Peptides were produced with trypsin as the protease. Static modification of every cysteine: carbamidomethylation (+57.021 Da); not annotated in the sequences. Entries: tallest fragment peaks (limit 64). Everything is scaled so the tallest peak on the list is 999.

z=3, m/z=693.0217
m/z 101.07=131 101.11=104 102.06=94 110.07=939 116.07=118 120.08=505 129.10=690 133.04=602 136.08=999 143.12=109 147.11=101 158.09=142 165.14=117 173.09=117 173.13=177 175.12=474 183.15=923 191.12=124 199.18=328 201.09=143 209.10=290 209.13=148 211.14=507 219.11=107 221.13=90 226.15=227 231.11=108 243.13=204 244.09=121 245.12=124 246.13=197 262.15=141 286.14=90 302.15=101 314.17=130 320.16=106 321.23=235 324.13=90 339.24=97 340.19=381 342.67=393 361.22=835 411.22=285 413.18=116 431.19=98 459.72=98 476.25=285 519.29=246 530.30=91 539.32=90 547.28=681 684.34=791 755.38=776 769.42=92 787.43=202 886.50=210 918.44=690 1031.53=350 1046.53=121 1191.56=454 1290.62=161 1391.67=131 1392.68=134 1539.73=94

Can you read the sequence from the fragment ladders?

The precursor ion (m/z 693.0217, charge 3+) has a neutral mass of 2076.043 Da.

Series: y; read from: C-terminus; start: water plus a proton (19.018):
y1 175.12: +156.10 = R
y2 262.15: +87.03 = S
y3 361.22: +99.07 = V
y4 476.25: +115.03 = D
y5 547.28: +71.03 = A
y6 684.34: +137.06 = H
y7 755.38: +71.04 = A
y8 918.44: +163.06 = Y
y9 1031.53: +113.09 = L/I
y10 1191.56: +160.03 = C(+57.02)
y11 1290.62: +99.06 = V
y12 1391.67: +101.05 = T
What is left from the last y ion to MH+: 685.38 = a gap that this step does not resolve

b-ion ladder, read starting at the N-terminus, from a single proton (1.007):
b2 226.15: +225.14 = possibly K + P
b3 339.24: +113.09 = L/I
b5 539.32: +200.08 = possibly A + E
b7 787.43: +248.11 = possibly F + T
b8 886.50: +99.07 = V
b9 1046.53: +160.03 = C(+57.02)

The complement of y 1391.67 lies 147.07 from b 539.32: F

What the steps support is {225.14}L{200.08}FTVCLYAHADVSR; they leave the rest open. Each L may be isoleucine.

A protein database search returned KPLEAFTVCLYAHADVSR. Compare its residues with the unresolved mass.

225.14 Da is KP, whose residues add up to 225.148.
200.08 Da is EA, whose residues add up to 200.080.
The peptide's calculated mass is 2076.046 Da.

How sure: very high
Assignments:
101.11: a_1
102.06: E immonium
110.07: H immonium
120.08: F immonium
133.04: C(cam) immonium
136.08: Y immonium
158.09: y_1-NH3
173.09: internal EA-CO
175.12: y_1
183.15: internal PL-CO
191.12: internal AF-CO
201.09: internal EA
209.10: internal AH
209.13: b_2-NH3
211.14: internal PL
219.11: internal AF
226.15: b_2
243.13: internal LE
245.12: y_2-NH3
262.15: y_2
286.14: internal ADV
302.15: internal AFT-H2O
314.17: internal LEA
320.16: internal AFT
321.23: b_3-H2O
324.13: internal HAD
339.24: b_3
340.19: internal PLE
342.67: y_6++
361.22: y_3
411.22: internal PLEA
459.72: y_8++
476.25: y_4
539.32: b_5
547.28: y_5
684.34: y_6
755.38: y_7
769.42: b_7-H2O
787.43: b_7
886.50: b_8
918.44: y_8
1031.53: y_9
1046.53: b_9
1191.56: y_10
1290.62: y_11
1391.67: y_12
1392.68: y_12 13C